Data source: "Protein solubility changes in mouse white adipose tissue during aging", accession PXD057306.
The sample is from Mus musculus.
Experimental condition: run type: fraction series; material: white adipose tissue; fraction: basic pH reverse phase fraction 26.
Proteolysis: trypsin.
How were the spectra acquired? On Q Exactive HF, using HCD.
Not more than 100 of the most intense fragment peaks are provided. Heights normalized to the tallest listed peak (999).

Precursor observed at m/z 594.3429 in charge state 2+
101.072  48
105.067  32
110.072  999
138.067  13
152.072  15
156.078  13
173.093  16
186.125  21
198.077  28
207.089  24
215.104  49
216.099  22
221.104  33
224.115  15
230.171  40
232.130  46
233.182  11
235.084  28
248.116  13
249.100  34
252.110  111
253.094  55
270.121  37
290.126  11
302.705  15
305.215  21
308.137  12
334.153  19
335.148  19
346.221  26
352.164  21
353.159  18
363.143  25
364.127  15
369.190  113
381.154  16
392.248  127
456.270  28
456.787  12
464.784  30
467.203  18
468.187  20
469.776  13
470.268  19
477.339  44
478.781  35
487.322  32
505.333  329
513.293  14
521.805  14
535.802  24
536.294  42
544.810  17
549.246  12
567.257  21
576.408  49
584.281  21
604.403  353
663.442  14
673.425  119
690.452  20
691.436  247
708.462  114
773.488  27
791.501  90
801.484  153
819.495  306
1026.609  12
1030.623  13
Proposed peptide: [+304.2071]-SLVSQHNV (confidence 99%)
Calculated monoisotopic mass: 1186.6631 Da
Cleavages seen: 7 of 7
Taxon: Mus musculus
Precursor neutral mass: 1186.671 Da
Order taken from the database: none
Peak assignments: y2 +NV at 232.130 | y3 +H at 369.190 | y5 +SQ at 584.281 | b1 +[+304.2071]-S at 392.248 | b2 +L at 505.333 | b3 +V at 604.403 | b4 +S at 691.436 | b5 +Q at 819.495 | b6 2+ +H at 478.781 | b7 2+ +N at 535.802 | y2-NH3 at 215.104 | y3-NH3 at 352.164 | y5-NH3 at 567.257 | b2-H2O at 487.322 | b4-H2O at 673.425 | b5-H2O at 801.484 | b6-H2O 2+ at 469.776 | b6-NH3 2+ at 470.268 | a2 at 477.339 | a3 at 576.408 | a4 at 663.442 | a5 at 791.501 | internal-SQ at 216.099 | internal-HN-CO at 224.115 | internal-HN at 252.110 | internal-SQH-H2O at 335.148 | internal-SQH at 353.159 | internal-SQHN at 467.203 | imm(Q) at 101.072 | imm(H) at 110.072 | tag ion at 305.215